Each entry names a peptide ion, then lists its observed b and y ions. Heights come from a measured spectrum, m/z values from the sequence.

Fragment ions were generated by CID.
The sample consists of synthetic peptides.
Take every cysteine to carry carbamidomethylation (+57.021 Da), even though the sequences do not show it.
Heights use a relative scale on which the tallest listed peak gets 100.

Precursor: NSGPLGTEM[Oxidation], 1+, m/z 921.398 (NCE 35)
1. 720.323[100.0] y7
2. 663.302[51.0] y6
3. 807.355[25.0] y8
4. 756.352[23.0] b8
5. 453.165[11.0] y4
6. 469.241[8.0] b5
7. 627.310[8.0] b7
8. 526.262[5.0] b6
9. 396.144[4.0] y3
10. 566.249[2.0] y5
11. 295.096[1.0] y2

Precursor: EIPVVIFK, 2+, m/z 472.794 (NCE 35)
1. 351.731[100.0] y6++
2. 702.455[47.8] y6
3. 407.265[27.2] y3
4. 294.181[20.7] y2
5. 243.134[13.0] b2
6. 506.334[7.6] y4
7. 408.273[4.3] y7++
8. 605.402[2.2] y5

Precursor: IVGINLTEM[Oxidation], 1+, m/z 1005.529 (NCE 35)
1. 840.483[100.0] b8
2. 793.376[87.0] y7
3. 610.392[79.0] b6
4. 623.271[57.0] y5
5. 711.440[44.0] b7
6. 497.308[29.0] b5
7. 509.228[27.0] y4
8. 396.144[22.0] y3
9. 736.355[10.0] y6
10. 892.444[10.0] y8
11. 295.096[4.0] y2
12. 383.265[4.0] b4

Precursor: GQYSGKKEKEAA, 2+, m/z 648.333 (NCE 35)
1. 603.809[100.0] b11++
2. 568.291[52.0] b10++
3. 555.793[39.0] y10++
4. 503.769[19.0] b9++
5. 860.484[18.0] y8
6. 947.516[15.0] y9
7. 675.367[13.0] y6
8. 1110.579[12.0] y10
9. 1006.532[10.0] b9
10. 418.230[9.0] y4
11. 547.272[8.0] y5
12. 349.151[6.0] b3
13. 436.183[6.0] b4
14. 749.394[6.0] b7
15. 474.261[5.0] y9++
16. 621.299[5.0] b6
17. 878.437[5.0] b8
18. 186.087[3.0] b2
19. 493.204[2.0] b5
20. 803.462[2.0] y7
21. 1135.574[2.0] b10

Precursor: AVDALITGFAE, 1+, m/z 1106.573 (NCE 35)
1. 888.483[100.0] b9
2. 959.520[95.0] b10
3. 583.345[14.0] b6
4. 741.414[14.0] b8
5. 684.393[13.0] b7
6. 637.319[8.0] y6
7. 524.235[7.0] y5
8. 470.261[6.0] b5
9. 750.403[3.0] y7
10. 821.440[1.0] y8
11. 936.467[1.0] y9

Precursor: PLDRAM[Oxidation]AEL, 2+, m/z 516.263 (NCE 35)
1. 450.716[100.0] b8++
2. 700.345[13.0] b6
3. 821.382[12.0] y7
4. 900.424[11.0] b8
5. 771.382[10.0] b7
6. 386.195[8.0] b7++
7. 350.676[6.0] b6++
8. 326.171[5.0] b3
9. 211.144[3.0] b2
10. 332.182[3.0] y3
11. 553.309[3.0] b5
12. 706.355[3.0] y6
13. 467.737[2.0] y8++
14. 479.217[2.0] y4
15. 482.272[2.0] b4
16. 934.466[1.0] y8